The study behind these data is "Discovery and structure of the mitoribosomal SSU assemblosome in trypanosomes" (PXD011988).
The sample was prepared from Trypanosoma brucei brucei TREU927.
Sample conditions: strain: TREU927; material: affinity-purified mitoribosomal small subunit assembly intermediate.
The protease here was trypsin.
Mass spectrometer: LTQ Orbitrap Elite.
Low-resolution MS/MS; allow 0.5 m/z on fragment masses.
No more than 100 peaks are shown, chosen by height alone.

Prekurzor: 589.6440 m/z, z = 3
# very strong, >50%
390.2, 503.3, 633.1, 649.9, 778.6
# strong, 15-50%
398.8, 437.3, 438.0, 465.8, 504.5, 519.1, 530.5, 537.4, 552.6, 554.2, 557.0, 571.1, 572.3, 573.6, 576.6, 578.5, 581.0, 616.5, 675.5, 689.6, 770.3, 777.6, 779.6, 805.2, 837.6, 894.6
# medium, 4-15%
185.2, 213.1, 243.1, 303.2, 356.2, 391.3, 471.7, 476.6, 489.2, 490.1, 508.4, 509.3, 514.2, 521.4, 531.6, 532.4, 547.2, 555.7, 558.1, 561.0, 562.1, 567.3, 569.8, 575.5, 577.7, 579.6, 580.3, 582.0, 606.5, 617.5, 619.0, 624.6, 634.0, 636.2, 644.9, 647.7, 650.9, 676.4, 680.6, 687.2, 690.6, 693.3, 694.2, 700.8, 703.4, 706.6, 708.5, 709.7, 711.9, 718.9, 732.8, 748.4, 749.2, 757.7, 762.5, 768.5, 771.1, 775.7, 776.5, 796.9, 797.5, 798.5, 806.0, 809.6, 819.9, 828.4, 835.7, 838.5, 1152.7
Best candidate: SAISHVLEGPC[Carbamidomethyl]ILSQR [99%]
Formula: C75H127N23O24S
Calculated monoisotopic mass: 1765.9145 Da
Precursor error: -2.4 ppm
Bonds covered: 11 of 15
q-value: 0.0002
From protein: Uncharacterized protein (Tb07.8P12.850, Q57TZ8)
Neutral mass: 1765.910 Da
Order not shown by the fragments: S4-L7, Q15-R16
Fragment assignments:
303.2  y2
390.2  y3
391.3  y3 13C
437.3  y7^2
465.8  y8^2
503.3  y4
504.5  y4 13C
530.5  y9^2
561.0  y15^3
576.6  b11^2
616.5  y5
617.5  y5 13C
633.1  b12^2
689.6  b13^2
708.5  b7
732.8  b14^2
748.4  y13^2
776.5  y6
805.2  y14^2
837.6  b8
838.5  b8 13C
894.6  b9